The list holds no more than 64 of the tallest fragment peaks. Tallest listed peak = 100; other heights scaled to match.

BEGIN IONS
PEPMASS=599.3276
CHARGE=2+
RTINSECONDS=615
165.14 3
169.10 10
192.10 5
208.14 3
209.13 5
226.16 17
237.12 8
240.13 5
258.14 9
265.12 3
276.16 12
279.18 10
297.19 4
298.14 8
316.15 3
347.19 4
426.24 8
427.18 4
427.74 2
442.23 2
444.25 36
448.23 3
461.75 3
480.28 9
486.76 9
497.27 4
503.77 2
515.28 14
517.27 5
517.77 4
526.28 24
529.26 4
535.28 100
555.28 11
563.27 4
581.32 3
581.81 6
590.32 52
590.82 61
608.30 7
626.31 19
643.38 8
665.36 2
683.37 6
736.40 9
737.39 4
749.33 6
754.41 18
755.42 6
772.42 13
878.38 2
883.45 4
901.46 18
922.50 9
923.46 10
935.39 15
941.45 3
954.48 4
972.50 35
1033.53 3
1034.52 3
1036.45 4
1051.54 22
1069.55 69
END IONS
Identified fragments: 169.10: int(PA), 208.14: b2-H2O, 209.13: b2-NH3, 226.16: b2, 240.13: int(APA), 258.14: y5^2, 276.16: y2, 279.18: b3-H2O, 297.19: b3, 298.14: int(PAE), 347.19: y3, 426.24: b4, 427.18: int(PAEE), 442.23: y8-H2O^2, 444.25: y4, 461.75: b9^2, 486.76: y9^2, 497.27: y5-H2O, 515.28: y5, 517.27: b10-H2O^2, 517.77: b10-NH3^2, 526.28: b10^2, 535.28: y10^2, 555.28: b5, 590.32: p-H2O^2, 590.82: p-NH3^2, 626.31: int(PAEEKA), 643.38: y6, 665.36: b6-H2O, 683.37: b6, 736.40: b7-H2O, 754.41: b7, 772.42: y7, 883.45: y8-H2O, 901.46: y8, 922.50: b9, 954.48: y9-H2O, 972.50: y9, 1033.53: b10-H2O, 1034.52: b10-NH3, 1051.54: b10, 1069.55: y10
Possible peptides:
#1 KPAEEKAPAEK | 0.99
Mods: none | Monoisotopic mass: 1196.6401 Da | Explained intensity: 86% | Cleavages seen: 10 of 10 | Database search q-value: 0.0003
Likely also present: YTGEGESEEAK [z=2] - 265.12: b2, 563.27: y5, 749.33: y7, 935.39: y9, 1036.45: y10

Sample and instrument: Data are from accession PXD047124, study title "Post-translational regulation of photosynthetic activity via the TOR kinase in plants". The sample was obtained from Nicotiana benthamiana. Agroinfiltrated leaves; biotin-labelled proteins enriched on streptavidin beads, or GFP-fusions immunoprecipitated with anti-GFP nanobody beads; on-bead or S-trap trypsin digestion; C18 nanoLC, Q Exactive Plus positive mode, top-10 DDA. Digestion was done with trypsin. MS2 fragmentation method: HCD.